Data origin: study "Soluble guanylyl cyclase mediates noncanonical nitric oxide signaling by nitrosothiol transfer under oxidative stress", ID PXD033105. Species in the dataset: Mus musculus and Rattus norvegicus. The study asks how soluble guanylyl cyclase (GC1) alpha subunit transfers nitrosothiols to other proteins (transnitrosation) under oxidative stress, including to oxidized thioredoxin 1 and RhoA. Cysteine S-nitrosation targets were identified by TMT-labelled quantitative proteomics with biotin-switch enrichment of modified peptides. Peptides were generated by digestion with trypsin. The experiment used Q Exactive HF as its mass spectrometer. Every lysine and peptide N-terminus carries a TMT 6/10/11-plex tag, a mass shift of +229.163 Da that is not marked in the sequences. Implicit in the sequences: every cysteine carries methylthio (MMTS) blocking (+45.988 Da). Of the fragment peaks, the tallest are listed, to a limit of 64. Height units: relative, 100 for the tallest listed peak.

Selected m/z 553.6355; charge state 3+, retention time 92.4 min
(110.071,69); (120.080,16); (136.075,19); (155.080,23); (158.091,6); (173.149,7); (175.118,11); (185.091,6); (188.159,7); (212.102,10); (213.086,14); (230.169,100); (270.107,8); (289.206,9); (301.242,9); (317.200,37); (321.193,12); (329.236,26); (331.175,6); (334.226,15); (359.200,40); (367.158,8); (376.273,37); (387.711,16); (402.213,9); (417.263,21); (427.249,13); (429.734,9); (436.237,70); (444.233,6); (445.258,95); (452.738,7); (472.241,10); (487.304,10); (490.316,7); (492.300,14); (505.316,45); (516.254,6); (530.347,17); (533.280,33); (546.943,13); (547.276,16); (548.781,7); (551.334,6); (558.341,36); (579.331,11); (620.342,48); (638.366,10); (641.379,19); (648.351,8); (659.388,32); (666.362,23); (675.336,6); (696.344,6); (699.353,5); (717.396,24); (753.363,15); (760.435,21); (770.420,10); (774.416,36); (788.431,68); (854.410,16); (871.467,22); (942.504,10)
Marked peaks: 376.273 y1 +K | 505.316 y2 +E | 620.342 y3 +D | 717.396 y4 +P | 359.200 y4++ | 774.416 y5 +G | 387.711 y5++ | 871.467 y6 +P | 436.237 y6++ | 317.200 b1 +S | 445.258 b2 +Q | 558.341 b3 +I | 659.388 b4 +T | 788.431 b5 +E | 942.504 b7 +PG | 487.304 y2-H2O | 427.249 b2-H2O | 641.379 b4-H2O | 770.420 b5-H2O | 289.206 a1 | 417.263 a2 | 530.347 a3 | 760.435 a5 | 155.080 int(PG) | 185.091 int(PD-CO) | 213.086 int(PD) | 270.107 int(GPD) | 367.158 int(PGPD) | 230.169 whole tag
Candidate peptides:
  SQITEPGPDEK 99%
Mass error: -4.9 ppm | Intensity explained: 66% | Backbone bonds with an ion: 10 of 10 | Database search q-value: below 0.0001 | Neutral mass: 1657.885 Da